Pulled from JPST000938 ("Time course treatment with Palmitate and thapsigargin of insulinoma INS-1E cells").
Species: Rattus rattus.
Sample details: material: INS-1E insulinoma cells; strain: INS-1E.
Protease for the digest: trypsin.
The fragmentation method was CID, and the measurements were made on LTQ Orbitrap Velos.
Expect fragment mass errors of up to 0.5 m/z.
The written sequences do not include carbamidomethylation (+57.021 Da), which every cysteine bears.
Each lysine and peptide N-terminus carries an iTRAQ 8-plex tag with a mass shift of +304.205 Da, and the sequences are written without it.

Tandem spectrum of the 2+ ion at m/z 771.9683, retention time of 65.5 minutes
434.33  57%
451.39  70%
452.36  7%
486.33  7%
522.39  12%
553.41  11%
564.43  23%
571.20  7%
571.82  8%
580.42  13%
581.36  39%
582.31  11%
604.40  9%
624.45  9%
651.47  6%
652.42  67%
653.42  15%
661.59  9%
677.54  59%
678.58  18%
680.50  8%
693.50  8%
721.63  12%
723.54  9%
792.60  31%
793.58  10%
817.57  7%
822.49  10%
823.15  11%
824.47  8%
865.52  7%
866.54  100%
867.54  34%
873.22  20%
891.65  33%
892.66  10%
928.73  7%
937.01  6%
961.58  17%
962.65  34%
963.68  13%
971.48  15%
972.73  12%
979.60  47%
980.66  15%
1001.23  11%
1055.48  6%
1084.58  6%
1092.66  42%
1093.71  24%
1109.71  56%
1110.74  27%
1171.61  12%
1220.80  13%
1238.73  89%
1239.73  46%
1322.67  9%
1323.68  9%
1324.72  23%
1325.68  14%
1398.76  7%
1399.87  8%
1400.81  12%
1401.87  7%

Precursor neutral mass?
1541.922 Da, calculated as (m/z − 1.00728) × 2.

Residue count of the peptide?
8 residues long.

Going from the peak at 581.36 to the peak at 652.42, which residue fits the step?
The spacing of 71.06 matches alanine (A), whose residue mass is 71.04.

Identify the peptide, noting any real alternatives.
- EFAVDIIK	99%

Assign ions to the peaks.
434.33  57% b1
451.39  70% y1
452.36  7% y1 iso1
486.33  7% ?
522.39  12% ?
553.41  11% a2
564.43  23% y2
571.20  7% ?
571.82  8% ?
580.42  13% ?
581.36  39% b2
582.31  11% b2 iso1
604.40  9% ?
624.45  9% a3
651.47  6% ?
652.42  67% b3
653.42  15% b3 iso1
661.59  9% ?
677.54  59% y3
678.58  18% y3 iso1
680.50  8% ?
693.50  8% ?
721.63  12% ?
723.54  9% ?
792.60  31% y4
793.58  10% y4 iso1
817.57  7% ?
822.49  10% ?
823.15  11% ?
824.47  8% ?
865.52  7% ?
866.54  100% b5
867.54  34% b5 iso1
873.22  20% ?
891.65  33% y5
892.66  10% y5 iso1
928.73  7% ?
937.01  6% ?
961.58  17% b6-H2O
962.65  34% y6
963.68  13% y6 iso1
971.48  15% ?
972.73  12% ?
979.60  47% b6
980.66  15% b6 iso1
1001.23  11% ?
1055.48  6% ?
1084.58  6% ?
1092.66  42% b7
1093.71  24% b7 iso1
1109.71  56% y7
1110.74  27% y7 iso1
1171.61  12% ?
1220.80  13% ?
1238.73  89% ?
1239.73  46% ?
1322.67  9% ?
1323.68  9% ?
1324.72  23% ?
1325.68  14% ?
1398.76  7% ?
1399.87  8% ?
1400.81  12% ?
1401.87  7% ?

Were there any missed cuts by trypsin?
Zero missed sites.

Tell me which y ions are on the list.
y1, y2, y3, y4, y5, y6 and y7.